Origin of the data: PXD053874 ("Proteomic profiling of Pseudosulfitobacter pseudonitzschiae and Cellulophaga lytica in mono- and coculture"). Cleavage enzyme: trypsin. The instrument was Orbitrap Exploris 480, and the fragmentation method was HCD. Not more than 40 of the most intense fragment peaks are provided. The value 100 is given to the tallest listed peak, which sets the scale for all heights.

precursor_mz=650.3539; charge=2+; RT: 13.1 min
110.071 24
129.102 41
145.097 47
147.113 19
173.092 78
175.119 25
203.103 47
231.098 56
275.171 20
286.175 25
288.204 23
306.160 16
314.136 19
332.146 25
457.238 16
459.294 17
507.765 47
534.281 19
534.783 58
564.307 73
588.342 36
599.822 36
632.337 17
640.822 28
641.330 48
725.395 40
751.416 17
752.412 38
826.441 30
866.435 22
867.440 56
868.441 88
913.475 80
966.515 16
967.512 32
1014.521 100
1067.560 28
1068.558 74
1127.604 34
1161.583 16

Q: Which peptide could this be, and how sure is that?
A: TALTSTHEALGAK
Certainty: 0.99
Alternative assignments: none

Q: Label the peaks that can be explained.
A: 110.07 [Imm-H], 129.10 [y(1)-H2O], 145.10 [a(2)], 147.11 [y(1)], 173.09 [b(2)], 275.17 [y(3)], 286.18 [b(3)], 457.24 [y(9)++], 459.29 [y(5)], 507.77 [y(10)++], 564.31 [y(11)++], 599.82 [y(12)++], 725.40 [y(7)], 826.44 [y(8)], 913.48 [y(9)], 1014.52 [y(10)], 1127.60 [y(11)]

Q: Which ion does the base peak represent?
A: m/z 1014.521 is assigned as y(10), that is, the last 10 residues (TSTHEALGAK), charge 1+.

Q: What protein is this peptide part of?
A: Aminomethyltransferase (gcvT, F0RH85, Cellulophaga lytica), residues 4 to 16.

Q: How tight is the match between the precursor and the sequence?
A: Since the calculated m/z is 650.3488, the error works out to +7.9 ppm.